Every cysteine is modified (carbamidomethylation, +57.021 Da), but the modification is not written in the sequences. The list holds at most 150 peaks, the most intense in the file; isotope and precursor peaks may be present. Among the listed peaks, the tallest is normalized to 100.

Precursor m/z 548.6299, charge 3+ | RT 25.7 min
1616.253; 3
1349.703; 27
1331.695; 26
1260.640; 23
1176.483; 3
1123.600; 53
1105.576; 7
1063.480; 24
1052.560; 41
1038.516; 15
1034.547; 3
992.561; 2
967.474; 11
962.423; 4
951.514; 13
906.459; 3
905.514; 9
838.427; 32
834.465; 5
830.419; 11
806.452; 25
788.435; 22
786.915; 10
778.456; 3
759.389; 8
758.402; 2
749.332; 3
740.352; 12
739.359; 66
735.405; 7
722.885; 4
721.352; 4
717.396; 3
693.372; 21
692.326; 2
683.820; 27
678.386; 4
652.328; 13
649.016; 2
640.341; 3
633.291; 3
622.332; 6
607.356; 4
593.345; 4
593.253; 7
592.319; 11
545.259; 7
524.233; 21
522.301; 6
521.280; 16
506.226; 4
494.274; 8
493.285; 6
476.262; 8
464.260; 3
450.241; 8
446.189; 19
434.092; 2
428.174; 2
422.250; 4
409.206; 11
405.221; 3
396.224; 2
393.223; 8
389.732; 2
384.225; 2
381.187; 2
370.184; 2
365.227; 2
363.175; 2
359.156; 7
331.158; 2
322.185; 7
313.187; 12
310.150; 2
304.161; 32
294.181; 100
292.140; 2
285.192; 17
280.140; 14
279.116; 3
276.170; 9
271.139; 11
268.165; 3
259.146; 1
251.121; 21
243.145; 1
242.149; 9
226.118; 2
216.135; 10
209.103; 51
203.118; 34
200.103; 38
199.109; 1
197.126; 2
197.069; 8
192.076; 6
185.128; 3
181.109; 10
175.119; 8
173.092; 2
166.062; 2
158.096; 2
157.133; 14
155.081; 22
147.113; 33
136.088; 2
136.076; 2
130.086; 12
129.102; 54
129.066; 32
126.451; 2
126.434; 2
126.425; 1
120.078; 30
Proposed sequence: AGAIAHATLVSKDDFK
Estimated confidence: confident
Could also be: -
Mods: none; Formula: C73H118N20O23; Mass error: +0.0 ppm; Intensity explained: 71%; From protein: Dienelactone hydrolase domain-containing protein (SMACR_06577, A0A8S8ZXI1); Protein's organism: Sordaria macrospora; Observed mass: 1642.868 Da
Assigned peaks: imm F 120.078, b2 129.066, y1-H2O 129.102, y1-NH3 130.086, y1 147.113, int. AT-H2O 155.081, int. AI-CO 157.133, int. AT 173.092, int. AH-CO 181.109, int. AI 185.128, b3 200.103, int. AH 209.103, int. SK 216.135, int. GAI 242.149, y2-H2O 276.170, int. AHA 280.140, a4 285.192, int. HAT-H2O 292.140, y2 294.181, int. HAT 310.150, b4 313.187, int. IAH 322.185, int. SKD 331.158, int. KDD 359.156, y6++ 370.184, int. AHAT 381.187, b5 384.225, int. AIAH 393.223, y3 409.206, int. SKDD 446.189, y8++ 476.262, a6 493.285, y4-H2O 506.226, b6 521.280, y4 524.233, b7 592.319, y5 652.328, b8 693.372, y6-H2O 721.352, y13++ 722.885, y6 739.359, y14++ 758.402, a9 778.456, y15++ 786.915, b9-H2O 788.435, b9 806.452, y7 838.427, b10 905.514, y8 951.514, b11 992.561, y9-H2O 1034.547, y9 1052.560, y10-H2O 1105.576, y10 1123.600, y11 1260.640, y12 1331.695

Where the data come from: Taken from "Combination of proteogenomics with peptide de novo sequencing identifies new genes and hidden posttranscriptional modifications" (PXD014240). The biological source of the sample is Sordaria macrospora. Sample conditions: strain: R19027 (wild type); genotype: wild type; genome: PRJNA391581; material: mycelium; time: 7 days; medium: BMM liquid medium; method: trypsin digestion, pH 8. Protein digestion was performed with trypsin.